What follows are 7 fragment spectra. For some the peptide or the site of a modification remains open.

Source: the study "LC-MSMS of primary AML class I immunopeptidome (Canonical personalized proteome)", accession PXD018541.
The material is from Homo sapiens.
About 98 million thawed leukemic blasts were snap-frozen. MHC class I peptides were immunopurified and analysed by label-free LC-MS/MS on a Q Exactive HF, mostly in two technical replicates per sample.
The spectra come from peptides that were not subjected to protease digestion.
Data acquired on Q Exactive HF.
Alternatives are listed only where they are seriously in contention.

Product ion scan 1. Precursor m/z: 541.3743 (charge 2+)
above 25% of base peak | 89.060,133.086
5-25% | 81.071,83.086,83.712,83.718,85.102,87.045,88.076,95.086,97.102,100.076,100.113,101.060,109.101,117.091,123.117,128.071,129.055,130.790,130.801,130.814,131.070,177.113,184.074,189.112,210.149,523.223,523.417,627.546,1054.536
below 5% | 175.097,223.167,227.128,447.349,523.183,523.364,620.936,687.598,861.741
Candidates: unassigned

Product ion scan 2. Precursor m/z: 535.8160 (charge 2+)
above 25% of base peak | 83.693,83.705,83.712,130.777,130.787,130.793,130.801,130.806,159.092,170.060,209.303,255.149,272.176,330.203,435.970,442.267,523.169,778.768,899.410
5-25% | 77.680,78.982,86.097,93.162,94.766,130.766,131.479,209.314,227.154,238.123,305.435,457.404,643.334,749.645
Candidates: no peptide assigned

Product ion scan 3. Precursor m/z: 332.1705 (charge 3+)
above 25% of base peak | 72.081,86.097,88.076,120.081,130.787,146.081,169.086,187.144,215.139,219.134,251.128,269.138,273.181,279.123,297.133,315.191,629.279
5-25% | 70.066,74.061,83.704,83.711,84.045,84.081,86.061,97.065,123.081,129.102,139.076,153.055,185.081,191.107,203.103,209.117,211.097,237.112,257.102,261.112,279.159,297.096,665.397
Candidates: none found

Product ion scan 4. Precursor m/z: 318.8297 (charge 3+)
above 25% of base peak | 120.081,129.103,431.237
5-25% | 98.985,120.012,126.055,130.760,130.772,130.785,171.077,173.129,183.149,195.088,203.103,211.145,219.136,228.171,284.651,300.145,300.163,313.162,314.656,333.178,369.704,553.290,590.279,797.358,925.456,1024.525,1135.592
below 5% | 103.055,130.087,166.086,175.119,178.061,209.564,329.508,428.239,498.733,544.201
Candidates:
* ESLGHGAQR (fairly confident, 90%)
Chemical formula: C38H63N15O14
Theoretical neutral mass: 953.4679 Da
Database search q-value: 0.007
From protein: BTB/POZ domain-containing protein 7 (BTBD7, Q9P203)
Peak labels:
431.237,y4
313.162,y6^2
284.651,y5^2
369.704,y7^2
175.119,y1

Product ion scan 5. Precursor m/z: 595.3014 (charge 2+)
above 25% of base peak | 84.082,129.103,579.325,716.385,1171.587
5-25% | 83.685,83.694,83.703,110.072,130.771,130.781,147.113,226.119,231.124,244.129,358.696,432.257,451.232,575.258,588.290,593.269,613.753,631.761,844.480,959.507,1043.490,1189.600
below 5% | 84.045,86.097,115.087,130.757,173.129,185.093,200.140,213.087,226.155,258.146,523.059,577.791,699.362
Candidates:
* ETDKHFREK (confident, 99%)
Chemical formula: C51H80N16O17
Theoretical neutral mass: 1188.5887 Da
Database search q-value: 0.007
From protein: Nucleobindin-2 (NUCB2, P80303)
Peak labels:
129.103,y1-H2O
716.385,y5
84.082,imm(K-NH3)
579.325,y4
1189.600,precursor
110.072,imm(H)
1043.490,b8
593.269,b5-H2O
844.480,y6
959.507,y7
432.257,y3
147.113,y1
358.696,y5^2
213.087,b2-H2O
84.045,imm(E-H2O)
699.362,y5-NH3
258.146,y2-H2O

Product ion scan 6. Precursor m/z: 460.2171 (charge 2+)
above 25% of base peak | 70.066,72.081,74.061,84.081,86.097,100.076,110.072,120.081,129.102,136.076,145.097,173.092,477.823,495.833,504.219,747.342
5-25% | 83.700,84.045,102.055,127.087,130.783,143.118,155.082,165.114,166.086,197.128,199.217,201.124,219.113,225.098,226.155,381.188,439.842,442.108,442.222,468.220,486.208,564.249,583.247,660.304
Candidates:
* ATSGVHSNF (fairly confident, 85%)
Chemical formula: C39H58N12O14
Theoretical neutral mass: 918.4195 Da
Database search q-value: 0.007
From protein: Zinc finger protein 746 (ZNF746, Q6NUN9)
Peak labels:
145.097,a2
173.092,b2
120.081,imm(F)
110.072,imm(H)
747.342,y7
504.219,y4
72.081,imm(V)
74.061,imm(T)
381.188,internal-SGVH
166.086,y1
155.082,b2-H2O
486.208,y4-H2O
660.304,y6

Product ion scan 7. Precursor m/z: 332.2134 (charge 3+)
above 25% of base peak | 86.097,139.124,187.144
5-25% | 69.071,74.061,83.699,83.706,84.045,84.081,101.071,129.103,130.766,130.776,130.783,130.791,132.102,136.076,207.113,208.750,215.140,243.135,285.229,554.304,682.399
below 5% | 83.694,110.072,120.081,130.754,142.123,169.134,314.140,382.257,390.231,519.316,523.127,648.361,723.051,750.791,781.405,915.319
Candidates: unidentified